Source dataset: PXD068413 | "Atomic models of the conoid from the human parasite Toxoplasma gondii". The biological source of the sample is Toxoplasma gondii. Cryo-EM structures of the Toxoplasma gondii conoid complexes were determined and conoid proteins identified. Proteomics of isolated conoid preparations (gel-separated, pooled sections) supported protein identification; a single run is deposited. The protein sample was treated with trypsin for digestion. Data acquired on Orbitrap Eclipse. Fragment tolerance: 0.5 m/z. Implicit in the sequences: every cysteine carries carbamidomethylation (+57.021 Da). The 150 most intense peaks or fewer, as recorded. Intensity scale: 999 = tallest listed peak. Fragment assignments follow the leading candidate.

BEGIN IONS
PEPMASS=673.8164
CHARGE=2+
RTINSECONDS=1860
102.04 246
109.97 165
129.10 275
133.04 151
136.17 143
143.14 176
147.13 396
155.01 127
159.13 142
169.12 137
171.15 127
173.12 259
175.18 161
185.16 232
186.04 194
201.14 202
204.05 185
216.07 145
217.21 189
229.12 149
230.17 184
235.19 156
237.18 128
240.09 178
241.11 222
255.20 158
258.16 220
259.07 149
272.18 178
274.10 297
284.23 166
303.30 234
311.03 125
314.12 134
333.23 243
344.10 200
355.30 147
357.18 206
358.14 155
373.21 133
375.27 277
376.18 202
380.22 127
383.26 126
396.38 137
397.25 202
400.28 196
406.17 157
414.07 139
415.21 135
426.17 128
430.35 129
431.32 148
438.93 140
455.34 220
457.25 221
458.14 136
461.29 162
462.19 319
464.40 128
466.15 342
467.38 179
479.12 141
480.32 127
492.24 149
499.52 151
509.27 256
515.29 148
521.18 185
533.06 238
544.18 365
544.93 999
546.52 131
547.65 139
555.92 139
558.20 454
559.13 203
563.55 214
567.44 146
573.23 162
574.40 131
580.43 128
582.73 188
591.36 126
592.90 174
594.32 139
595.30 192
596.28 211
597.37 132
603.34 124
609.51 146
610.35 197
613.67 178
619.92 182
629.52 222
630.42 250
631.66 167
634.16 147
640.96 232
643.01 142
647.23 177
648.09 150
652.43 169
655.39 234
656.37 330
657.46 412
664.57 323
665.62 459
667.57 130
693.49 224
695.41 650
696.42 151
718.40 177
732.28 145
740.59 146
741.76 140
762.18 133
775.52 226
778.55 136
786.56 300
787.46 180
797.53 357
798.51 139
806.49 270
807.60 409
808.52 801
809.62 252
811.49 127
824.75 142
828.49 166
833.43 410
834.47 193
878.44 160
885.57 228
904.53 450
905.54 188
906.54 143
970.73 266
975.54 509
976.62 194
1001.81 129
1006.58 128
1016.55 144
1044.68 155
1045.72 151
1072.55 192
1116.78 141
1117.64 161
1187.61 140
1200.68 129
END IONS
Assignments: y1-H2O (129.10), a1 (133.04), y1 (147.13), y3 (303.30), b3 (333.23), y4-NH3 (383.26), y4 (400.28), y5 (457.25), b4 (462.19), y6 (558.20), y6 isotope (559.13), y7 (657.46), precursor-H2O++ (664.57), y8 (786.56), y8 isotope (787.46), y9 (885.57)
Assignment: CGDEVEVTGPVGK 0.90
PTMs: only the fixed ones | Calculated monoisotopic mass: 1345.6184 Da | Mass error: -0.1 ppm | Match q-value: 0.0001 | Neutral mass: 1345.618 Da | Order not fixed by the main ion series: C1-D3, V11-G12